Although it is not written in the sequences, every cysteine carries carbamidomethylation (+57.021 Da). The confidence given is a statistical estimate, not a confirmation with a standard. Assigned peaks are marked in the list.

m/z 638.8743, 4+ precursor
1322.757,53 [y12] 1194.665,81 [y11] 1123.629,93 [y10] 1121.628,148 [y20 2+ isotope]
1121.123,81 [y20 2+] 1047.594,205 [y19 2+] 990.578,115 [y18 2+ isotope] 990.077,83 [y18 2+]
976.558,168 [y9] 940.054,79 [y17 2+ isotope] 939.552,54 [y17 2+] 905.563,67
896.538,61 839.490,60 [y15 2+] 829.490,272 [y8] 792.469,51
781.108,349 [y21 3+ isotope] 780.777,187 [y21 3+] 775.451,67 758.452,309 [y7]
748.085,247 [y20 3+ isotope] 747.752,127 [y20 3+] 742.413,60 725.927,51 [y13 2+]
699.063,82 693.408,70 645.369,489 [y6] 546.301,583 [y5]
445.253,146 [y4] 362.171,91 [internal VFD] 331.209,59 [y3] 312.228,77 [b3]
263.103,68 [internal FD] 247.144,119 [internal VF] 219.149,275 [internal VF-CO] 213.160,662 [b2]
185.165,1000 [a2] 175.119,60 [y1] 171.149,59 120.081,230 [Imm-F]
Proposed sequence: LVVFDTSLQVKKAFFALVTNGVR (confidence 99%)
Modified residues: none; Error: +6.1 ppm; Intensity explained: 93%; Source protein: 5'-AMP-activated protein kinase subunit gamma-1 (PRKAG1, P54619); Species: Homo sapiens; Observed mass: 2551.468 Da

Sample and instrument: Species: Homo sapiens. The peptides come from proteins digested with trypsin. Precursor fragmentation: HCD.